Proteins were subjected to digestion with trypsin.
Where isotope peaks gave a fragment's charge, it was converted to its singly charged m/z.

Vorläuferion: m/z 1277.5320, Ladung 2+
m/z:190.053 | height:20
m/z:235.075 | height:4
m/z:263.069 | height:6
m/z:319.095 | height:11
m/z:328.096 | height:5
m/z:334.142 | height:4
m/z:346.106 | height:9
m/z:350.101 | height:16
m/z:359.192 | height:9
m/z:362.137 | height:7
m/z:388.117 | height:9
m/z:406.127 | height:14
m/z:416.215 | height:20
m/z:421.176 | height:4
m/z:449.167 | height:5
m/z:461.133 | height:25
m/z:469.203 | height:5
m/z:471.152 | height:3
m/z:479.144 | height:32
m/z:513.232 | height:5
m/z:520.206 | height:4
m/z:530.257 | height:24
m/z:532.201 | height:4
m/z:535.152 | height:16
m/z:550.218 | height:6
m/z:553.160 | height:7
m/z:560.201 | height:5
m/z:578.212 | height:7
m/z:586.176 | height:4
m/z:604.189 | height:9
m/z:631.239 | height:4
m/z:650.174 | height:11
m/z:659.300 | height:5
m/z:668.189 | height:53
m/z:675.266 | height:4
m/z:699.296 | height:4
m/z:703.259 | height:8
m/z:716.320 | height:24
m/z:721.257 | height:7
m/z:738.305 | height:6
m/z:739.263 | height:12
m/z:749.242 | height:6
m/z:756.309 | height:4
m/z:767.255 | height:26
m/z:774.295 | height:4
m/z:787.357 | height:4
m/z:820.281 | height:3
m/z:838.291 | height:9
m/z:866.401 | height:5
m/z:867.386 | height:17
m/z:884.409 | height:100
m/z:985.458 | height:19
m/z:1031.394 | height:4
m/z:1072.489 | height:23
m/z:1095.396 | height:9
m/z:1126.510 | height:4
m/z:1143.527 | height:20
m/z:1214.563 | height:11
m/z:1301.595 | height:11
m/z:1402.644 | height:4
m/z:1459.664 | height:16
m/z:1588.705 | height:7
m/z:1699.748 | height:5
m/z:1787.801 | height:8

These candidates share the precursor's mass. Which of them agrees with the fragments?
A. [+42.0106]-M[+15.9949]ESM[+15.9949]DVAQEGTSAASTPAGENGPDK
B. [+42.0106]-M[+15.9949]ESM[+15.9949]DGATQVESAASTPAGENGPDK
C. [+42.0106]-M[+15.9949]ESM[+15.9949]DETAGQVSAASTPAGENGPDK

(A)
Compare the matched b and y ions: 24 for A, 17 for B and 17 for C.

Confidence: 99%
What each peak is: y3 359.192, y4 416.215, y5 530.257, y6 659.300, y7 716.320, y8 787.357, y9 884.409, y10 985.458, y11 1072.489, y12 1143.527, y13 1214.563, y14 1301.595, y15 1402.644, y16 1459.664, y17 1588.705, y19 1787.801, b1 190.053, b2 319.095, b3 406.127, b4 553.160, b5 668.189, b6 767.255, b7 838.291, b9 1095.396, y5-17 513.232, y7-17 699.296, y9-18 866.401, y9-17 867.386, y18-17 1699.748, b3-18 388.117, b4-18 535.152, b5-64 604.189, b5-18 650.174, b6-64 703.259, b6-18 749.242, b7-64 774.295, b7-18 820.281, b9-64 1031.394, a6 739.263, int. SM[+15.9949] 235.075, int. M[+15.9949]D 263.069, int. SM[+15.9949]D 350.101, int. M[+15.9949]DV 362.137, int. SM[+15.9949]DV 449.167, int. PAGEN 469.203, int. ESM[+15.9949]D 479.144